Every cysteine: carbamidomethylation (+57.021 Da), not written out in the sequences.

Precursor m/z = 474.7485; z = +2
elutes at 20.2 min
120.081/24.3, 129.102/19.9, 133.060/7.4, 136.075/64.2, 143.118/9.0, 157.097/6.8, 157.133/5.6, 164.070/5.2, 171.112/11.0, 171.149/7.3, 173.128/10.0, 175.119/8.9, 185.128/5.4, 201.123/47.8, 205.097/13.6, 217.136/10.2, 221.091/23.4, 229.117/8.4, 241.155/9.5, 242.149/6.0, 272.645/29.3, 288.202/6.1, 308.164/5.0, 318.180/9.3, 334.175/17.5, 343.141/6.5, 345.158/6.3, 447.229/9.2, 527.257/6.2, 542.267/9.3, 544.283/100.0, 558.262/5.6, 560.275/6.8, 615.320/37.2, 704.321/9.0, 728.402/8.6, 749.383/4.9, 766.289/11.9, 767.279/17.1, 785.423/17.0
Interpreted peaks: nothing assigned
Best candidate: not identified

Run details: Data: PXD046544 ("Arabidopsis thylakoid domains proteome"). Species of origin: Arabidopsis thaliana. Sample conditions: strain: Col-0; genotype: wild type; material: thylakoid stroma lamellae fraction. Digestion of the proteins employed trypsin. Data were collected with HCD fragmentation on Q Exactive.